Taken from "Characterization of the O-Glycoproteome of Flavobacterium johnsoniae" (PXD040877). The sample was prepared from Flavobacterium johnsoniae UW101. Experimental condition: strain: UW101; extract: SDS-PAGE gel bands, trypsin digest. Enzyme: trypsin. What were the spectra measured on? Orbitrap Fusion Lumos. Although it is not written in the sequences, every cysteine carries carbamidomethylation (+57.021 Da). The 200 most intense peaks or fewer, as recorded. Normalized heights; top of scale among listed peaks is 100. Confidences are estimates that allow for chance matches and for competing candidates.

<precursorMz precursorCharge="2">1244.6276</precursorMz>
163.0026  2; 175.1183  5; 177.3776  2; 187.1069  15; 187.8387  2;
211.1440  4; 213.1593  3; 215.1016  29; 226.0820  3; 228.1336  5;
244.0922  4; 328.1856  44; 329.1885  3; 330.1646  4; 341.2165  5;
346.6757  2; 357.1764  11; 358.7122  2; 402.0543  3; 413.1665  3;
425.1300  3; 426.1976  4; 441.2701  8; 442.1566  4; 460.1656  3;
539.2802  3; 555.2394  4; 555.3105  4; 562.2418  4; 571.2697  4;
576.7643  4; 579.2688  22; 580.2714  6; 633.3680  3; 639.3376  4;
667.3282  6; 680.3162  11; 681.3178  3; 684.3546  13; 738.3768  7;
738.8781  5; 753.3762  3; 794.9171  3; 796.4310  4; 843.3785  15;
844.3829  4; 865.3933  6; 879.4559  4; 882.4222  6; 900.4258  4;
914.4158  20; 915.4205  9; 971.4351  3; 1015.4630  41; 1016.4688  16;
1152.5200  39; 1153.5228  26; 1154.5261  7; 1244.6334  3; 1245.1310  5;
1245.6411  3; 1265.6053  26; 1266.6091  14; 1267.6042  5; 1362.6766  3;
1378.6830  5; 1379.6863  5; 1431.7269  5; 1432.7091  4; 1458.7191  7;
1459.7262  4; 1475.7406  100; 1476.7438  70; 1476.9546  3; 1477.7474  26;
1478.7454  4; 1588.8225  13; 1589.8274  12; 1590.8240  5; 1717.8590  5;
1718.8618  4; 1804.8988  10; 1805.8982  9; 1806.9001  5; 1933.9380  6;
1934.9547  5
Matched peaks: y1 +R at 175.1183, y4 +PCF at 579.2688, y5 +T at 680.3162, y6 +Y at 843.3785, y7 +A at 914.4158, y8 +T at 1015.4630, y9 +H at 1152.5200, y10 +L at 1265.6053, y11 +I at 1378.6830, y12 +P at 1475.7406, y12 2+ at 738.3768, y13 +L at 1588.8225, y13 2+ at 794.9171, y14 +E at 1717.8590, y15 +S at 1804.8988, y16 +E at 1933.9380, b2 +DV at 215.1016, b3 +I at 328.1856, b4 +L at 441.2701, b5 +N at 555.3105, b6 +E at 684.3546, b8 +SE at 900.4258, y4-NH3 at 562.2418, y12-NH3 at 1458.7191, b6-NH3 at 667.3282, b7-H2O at 753.3762, b8-H2O at 882.4222, a2 at 187.1069, prec 2+ at 1244.6334, LP internal at 211.1440, VI internal at 213.1593, NE-H2O internal at 226.0820, LN internal at 228.1336, NE internal at 244.0922, SEL internal at 330.1646, ILN internal at 341.2165, LNE internal at 357.1764, NESE internal at 460.1656, PILHTA internal at 633.3680, b3 iso1 at 329.1885, y4 iso1 at 580.2714, y5 iso1 at 681.3178, y12 2+ iso1 at 738.8781, y6 iso1 at 844.3829, y7 iso1 at 915.4205, y8 iso1 at 1016.4688, y9 iso1 at 1153.5228, y9 iso2 at 1154.5261, prec 2+ iso1 at 1245.1310, prec 2+ iso2 at 1245.6411, y10 iso1 at 1266.6091, y10 iso2 at 1267.6042, y11 iso1 at 1379.6863, y12-NH3 iso1 at 1459.7262, y12 iso1 at 1476.7438, y12 iso2 at 1477.7474, y12 iso3 at 1478.7454, y13 iso1 at 1589.8274, y13 iso2 at 1590.8240, y14 iso1 at 1718.8618, y15 iso1 at 1805.8982, y15 iso2 at 1806.9001, y16 iso1 at 1934.9547
Possible peptides:
- DVILNESELPILHTAYTPCFR (confidence 0.99)
Modifications: only the fixed ones | Elemental formula: C112H174N28O34S | Precursor error: -2.5 ppm | Intensity explained: 91% | Bonds covered: 17 of 20 | Precursor neutral mass: 2487.241 Da | Order not shown by the fragments: D1-V2, P18-F20